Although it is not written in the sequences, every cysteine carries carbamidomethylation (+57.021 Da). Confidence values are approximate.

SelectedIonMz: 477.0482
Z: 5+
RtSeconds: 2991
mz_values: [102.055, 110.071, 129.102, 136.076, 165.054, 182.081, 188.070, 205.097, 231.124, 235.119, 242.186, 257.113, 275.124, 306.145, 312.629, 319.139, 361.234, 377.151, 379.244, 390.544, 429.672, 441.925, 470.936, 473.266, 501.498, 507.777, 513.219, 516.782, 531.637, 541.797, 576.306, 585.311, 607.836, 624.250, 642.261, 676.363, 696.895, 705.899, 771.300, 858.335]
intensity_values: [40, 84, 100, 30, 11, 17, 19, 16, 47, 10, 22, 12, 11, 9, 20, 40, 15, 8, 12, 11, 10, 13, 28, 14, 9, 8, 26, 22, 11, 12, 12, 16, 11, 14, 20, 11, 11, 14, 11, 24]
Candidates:
  LKHPNIVRLHDSISEEGHHY (99%)
Elemental formula: C105H161N33O31
Precursor mass error: +0.4 ppm
Matched intensity: 59%
Protein match: Calcium/calmodulin-dependent protein kinase type II subunit alpha (CAMK2A, Q9UQM7)
Residues the ladder does not order: L1-K2, P4-D11, G17-H18
Peak annotations: imm(E) (102.06), imm(H) (110.07), imm(Y) (136.08), y1 (182.08), internal-HP (235.12), b2 (242.19), y4++ (257.11), internal-HH (275.12), y5-H2O++ (312.63), y2 (319.14), b3-H2O (361.23), y6-H2O++ (377.15), b3 (379.24), y7++ (429.67), b11+++ (441.93), b12+++ (470.94), y4 (513.22), y5-H2O (624.25), y5 (642.26), b12-H2O++ (696.90), b12++ (705.90), y6 (771.30), y7 (858.34)

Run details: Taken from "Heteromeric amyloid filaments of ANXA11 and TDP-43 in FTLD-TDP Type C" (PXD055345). The sample comes from Homo sapiens. Experimental condition: material: prefrontal cortex, sarkosyl-insoluble filament extract; clinical group: FTLD-TDP type C; extract: sarkosyl-insoluble, chymotrypsin digest; fraction: 4. Protease for the digest: chymotrypsin. Setup: Q Exactive Plus, HCD.